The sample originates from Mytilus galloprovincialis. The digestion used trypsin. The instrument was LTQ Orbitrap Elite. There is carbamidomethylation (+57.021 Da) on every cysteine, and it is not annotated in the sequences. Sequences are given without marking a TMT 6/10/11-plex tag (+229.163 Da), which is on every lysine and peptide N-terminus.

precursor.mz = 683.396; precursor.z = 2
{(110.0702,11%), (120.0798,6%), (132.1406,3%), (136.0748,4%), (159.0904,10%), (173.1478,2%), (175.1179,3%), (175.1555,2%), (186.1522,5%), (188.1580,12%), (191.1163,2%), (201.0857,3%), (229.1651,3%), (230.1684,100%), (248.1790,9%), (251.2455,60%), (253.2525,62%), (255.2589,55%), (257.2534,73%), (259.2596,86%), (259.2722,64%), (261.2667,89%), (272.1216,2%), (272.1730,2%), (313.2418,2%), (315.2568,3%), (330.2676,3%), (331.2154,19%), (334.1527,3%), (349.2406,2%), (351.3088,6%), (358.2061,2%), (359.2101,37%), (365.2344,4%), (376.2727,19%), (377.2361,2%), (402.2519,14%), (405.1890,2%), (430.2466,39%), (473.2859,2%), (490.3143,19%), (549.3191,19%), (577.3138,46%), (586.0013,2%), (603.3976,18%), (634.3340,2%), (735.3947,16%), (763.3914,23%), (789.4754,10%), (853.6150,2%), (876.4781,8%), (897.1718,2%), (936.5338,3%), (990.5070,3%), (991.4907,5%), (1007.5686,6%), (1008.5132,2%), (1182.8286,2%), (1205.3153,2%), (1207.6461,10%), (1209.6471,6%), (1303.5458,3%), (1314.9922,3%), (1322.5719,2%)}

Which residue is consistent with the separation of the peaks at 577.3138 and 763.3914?
The distance between the peaks is 186.0776, which fits the residue mass of tryptophan (W), 186.0793.

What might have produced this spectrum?
EAFWLNK
Confidence in the match: 0.99

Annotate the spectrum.
- 120.0798: imm F
- 159.0904: imm W
- 230.1684: tag ion
- 331.2154: a1
- 359.2101: b1
- 376.2727: y1
- 402.2519: a2
- 405.1890: internal AFW
- 430.2466: b2
- 473.2859: y2-NH3
- 490.3143: y2
- 549.3191: a3
- 577.3138: b3
- 603.3976: y3
- 735.3947: a4
- 763.3914: b4
- 789.4754: y4
- 876.4781: b5
- 936.5338: y5

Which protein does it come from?
Chloride channel protein (MGAL_10B026261, A0A8B6CH10), residues 167 to 173.

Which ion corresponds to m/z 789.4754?
Peak m/z 789.4754 -> y4: the last 4 residues (WLNK), charge 1+.